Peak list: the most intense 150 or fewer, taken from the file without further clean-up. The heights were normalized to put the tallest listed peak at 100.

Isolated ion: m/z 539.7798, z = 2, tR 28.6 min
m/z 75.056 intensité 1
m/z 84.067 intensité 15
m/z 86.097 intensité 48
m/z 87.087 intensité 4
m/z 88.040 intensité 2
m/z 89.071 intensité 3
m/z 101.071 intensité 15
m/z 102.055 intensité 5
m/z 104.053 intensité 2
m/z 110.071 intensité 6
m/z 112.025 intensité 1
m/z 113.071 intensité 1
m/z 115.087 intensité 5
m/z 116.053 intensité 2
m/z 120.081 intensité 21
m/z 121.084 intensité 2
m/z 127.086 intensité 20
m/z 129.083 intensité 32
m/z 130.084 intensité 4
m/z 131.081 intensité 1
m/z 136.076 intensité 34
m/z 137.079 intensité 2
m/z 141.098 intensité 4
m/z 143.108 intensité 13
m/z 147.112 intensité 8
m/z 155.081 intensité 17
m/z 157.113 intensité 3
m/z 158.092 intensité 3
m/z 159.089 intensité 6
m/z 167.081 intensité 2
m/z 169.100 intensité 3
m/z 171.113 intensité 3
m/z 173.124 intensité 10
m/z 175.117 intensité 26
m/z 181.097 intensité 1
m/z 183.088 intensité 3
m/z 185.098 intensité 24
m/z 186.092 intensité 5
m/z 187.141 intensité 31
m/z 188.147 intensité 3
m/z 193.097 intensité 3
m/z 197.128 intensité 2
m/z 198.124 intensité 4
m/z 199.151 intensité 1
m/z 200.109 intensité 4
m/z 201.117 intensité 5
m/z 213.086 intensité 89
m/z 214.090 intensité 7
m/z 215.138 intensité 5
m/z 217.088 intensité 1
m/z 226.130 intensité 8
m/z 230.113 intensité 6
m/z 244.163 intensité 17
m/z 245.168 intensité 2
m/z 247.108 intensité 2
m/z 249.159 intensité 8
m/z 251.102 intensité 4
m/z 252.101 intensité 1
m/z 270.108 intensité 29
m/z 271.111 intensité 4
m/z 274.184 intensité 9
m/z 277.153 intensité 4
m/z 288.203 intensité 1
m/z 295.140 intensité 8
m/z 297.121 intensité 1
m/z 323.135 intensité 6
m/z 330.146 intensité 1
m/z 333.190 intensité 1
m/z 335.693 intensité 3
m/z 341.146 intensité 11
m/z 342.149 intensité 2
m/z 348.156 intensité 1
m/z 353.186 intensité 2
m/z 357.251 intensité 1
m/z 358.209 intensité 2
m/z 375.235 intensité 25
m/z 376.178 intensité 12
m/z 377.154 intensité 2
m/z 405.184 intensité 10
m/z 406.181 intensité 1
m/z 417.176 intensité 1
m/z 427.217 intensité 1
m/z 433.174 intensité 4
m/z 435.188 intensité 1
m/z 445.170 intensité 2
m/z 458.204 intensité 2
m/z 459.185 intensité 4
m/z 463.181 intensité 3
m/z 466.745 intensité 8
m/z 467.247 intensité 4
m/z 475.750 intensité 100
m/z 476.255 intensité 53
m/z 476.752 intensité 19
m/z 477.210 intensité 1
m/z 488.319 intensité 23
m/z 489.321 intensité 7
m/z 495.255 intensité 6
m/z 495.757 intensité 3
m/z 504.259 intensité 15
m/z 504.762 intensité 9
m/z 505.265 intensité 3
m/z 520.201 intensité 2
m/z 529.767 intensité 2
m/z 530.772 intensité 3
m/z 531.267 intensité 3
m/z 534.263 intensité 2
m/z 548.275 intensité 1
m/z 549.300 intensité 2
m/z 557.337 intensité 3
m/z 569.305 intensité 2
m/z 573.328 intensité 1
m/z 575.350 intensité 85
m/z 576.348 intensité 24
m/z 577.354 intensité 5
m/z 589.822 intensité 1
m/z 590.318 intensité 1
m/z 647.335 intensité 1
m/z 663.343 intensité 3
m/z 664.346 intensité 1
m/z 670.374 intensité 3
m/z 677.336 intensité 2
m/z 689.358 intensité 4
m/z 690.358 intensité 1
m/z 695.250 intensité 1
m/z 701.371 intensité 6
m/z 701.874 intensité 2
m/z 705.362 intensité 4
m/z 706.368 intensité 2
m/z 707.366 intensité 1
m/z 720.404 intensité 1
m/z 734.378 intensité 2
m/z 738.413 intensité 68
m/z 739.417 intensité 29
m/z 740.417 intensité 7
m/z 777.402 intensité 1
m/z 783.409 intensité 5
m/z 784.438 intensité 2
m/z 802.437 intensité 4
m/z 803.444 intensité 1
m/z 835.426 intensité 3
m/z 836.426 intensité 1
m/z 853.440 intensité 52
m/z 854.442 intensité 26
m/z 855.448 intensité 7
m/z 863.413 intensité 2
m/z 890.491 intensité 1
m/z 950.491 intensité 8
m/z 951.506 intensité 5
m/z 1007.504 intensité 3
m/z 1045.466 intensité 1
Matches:
#1 AGPDYSLTVR	firm
Elemental formula: C47H75N13O16; Calculated monoisotopic mass: 1077.5455 Da; Mass error: -0.4 ppm; Cleavages seen: 9 of 9; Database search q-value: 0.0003; Observed mass: 1077.545 Da; Order not shown by the fragments: none
Interpreted peaks: Imm-L/I = 86.097, Imm-D = 88.040, a2 = 101.071, GP-28 internal = 127.086, Imm-Y = 136.076, Imm-Y+i = 137.079, GP internal = 155.081, y1-17 = 158.092, y1 = 175.117, LT-18 internal = 197.128, a3 = 198.124, PD internal = 213.086, PD internal+i = 214.090, LT internal = 215.138, YS internal = 251.102, GPD internal = 270.108, GPD internal+i = 271.111, y2 = 274.184, b4-18 = 323.135, b4 = 341.146, b4+i = 342.149, y3-17 = 358.209, y3 = 375.235, GPDY internal = 433.174, PDYS internal = 463.181, y8-18^2 = 466.745, y8-18^2+i = 467.247, y8^2 = 475.750, y8^2+i = 476.255, y8^2+2i = 476.752, y4 = 488.319, y4+i = 489.321, y9-18^2 = 495.255, y9-18^2+i = 495.757, y9^2 = 504.259, y9^2+i = 504.762, y9^2+2i = 505.265, precursor-18^2 = 530.772, precursor-17^2 = 531.267, y5-18 = 557.337, y5 = 575.350, y5+i = 576.348, y5+2i = 577.354, y6-18 = 720.404, y6 = 738.413, y6+i = 739.417, y6+2i = 740.417, y7-18 = 835.426, y7-18+i = 836.426, y7 = 853.440, y7+i = 854.442, y7+2i = 855.448, y8 = 950.491, y9 = 1007.504

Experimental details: Source species: Musa AAB Group. Sample conditions: material: fruit pulp; extract: phenol extraction, ammonium acetate precipitation, tryptic digest. Peptides were generated by digestion with trypsin. Instrument of acquisition: Q Exactive.